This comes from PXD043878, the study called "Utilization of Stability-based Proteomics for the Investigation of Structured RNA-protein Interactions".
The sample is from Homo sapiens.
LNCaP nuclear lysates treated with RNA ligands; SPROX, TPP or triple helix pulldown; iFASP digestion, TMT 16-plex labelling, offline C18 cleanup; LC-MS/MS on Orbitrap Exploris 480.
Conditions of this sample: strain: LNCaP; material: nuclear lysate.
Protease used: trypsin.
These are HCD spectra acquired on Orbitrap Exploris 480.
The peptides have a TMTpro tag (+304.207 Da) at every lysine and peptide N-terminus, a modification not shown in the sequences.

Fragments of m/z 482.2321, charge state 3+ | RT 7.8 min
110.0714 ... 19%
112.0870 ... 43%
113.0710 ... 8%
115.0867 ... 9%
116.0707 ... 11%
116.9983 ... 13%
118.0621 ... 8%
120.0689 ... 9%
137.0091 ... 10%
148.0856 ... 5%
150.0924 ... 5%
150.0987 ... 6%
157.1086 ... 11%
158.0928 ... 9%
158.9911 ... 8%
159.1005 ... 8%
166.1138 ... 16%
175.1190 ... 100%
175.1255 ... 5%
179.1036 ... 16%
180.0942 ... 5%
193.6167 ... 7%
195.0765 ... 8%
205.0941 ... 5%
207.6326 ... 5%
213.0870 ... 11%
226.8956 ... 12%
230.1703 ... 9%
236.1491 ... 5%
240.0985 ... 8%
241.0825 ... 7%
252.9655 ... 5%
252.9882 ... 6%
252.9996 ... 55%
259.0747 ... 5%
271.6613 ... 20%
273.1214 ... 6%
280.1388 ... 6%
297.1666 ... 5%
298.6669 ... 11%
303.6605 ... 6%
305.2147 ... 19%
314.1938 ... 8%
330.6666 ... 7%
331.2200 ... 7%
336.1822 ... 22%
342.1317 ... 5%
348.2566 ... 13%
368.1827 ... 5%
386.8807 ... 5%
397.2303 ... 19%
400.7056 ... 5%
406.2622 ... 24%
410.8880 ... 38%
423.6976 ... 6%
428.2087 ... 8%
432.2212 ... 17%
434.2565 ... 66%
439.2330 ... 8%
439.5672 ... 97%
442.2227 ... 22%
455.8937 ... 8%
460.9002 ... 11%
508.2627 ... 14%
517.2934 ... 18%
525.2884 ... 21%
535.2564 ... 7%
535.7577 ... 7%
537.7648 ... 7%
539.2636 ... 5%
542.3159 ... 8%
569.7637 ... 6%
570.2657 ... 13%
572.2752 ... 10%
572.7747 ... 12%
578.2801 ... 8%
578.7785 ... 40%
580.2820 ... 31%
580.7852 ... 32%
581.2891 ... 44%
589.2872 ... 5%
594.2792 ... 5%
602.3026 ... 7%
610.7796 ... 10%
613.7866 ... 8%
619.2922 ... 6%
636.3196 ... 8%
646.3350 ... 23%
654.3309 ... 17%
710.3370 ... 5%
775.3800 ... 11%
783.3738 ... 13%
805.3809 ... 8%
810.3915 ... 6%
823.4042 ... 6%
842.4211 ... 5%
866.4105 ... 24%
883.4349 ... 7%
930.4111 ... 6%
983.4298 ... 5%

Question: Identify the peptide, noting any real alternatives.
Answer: EM(ox)EEQM(ox)RR (prob. 99%)

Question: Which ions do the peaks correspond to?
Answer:
* 112.0870 = imm R-NH3
* 157.1086 = y1-H2O
* 158.0928 = y1-NH3
* 166.1138 = y2^2
* 175.1190 = y1
* 271.6613 = y4-CH4SO^2
* 303.6605 = y4^2
* 305.2147 = tag ion
* 314.1938 = y2-NH3
* 331.2200 = y2
* 336.1822 = y5-CH4SO^2
* 368.1827 = y5^2
* 406.2622 = a1
* 423.6976 = y6-H2O^2
* 434.2565 = b1
* 460.9002 = parent-CH4SO^3
* 517.2934 = b2-CH4SO
* 542.3159 = y4-CH4SO
* 581.2891 = b2
* 589.2872 = y4-NH3
* 646.3350 = b3-CH4SO
* 710.3370 = b3
* 775.3800 = b4-CH4SO

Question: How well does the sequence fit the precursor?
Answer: The calculated m/z comes out at 482.2330, for an error of -1.8 ppm.

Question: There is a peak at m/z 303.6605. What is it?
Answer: The peak at m/z 303.6605 is y4^2: the last 4 residues (QMRR), charge 2+.